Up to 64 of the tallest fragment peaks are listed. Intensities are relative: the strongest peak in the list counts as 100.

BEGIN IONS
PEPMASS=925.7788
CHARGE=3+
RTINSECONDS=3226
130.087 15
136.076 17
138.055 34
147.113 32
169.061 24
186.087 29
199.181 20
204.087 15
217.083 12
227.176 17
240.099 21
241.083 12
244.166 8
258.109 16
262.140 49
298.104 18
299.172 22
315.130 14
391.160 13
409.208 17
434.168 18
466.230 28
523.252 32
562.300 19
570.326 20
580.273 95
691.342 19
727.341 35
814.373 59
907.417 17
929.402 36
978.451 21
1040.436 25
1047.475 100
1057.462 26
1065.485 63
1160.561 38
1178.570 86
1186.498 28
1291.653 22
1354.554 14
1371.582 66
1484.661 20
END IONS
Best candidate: KGYNVETDASIILGQEQDSFGGGFDK
How sure: 0.99
Mods: none | Precursor error: +4.0 ppm | Explained intensity: 88% | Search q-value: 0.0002 | Taxon: Equus caballus | Precursor neutral mass: 2774.315 Da
Peak labels:
147.113  y1
262.140  y2
409.208  y3
466.230  y4
523.252  y5
580.273  y6
727.341  y7
814.373  y8
929.402  y9
1057.462  y10
1186.498  y11
1371.582  y13
1484.661  y14
562.300  b5
691.342  b6
907.417  b8
978.451  b9
1065.485  b10
1178.570  b11
1291.653  b12
130.087  y1-NH3
1040.436  y10-NH3
1354.554  y13-NH3
1047.475  b10-H2O
1160.561  b11-H2O
186.087  int. GQ
199.181  int. II-CO
217.083  int. TD
227.176  int. II
240.099  int. QE-H2O
258.109  int. QE
299.172  int. LGQ
315.130  int. GQE
136.076  imm(Y)

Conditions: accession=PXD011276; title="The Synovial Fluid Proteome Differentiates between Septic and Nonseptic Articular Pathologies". Organism(s): Equus caballus. The sample: material: synovial fluid; health: osteochondrosis; extract: ProteoMiner low-abundance protein enrichment, on-bead tryptic digest. The proteins underwent trypsin digestion. Source instrument: Q Exactive.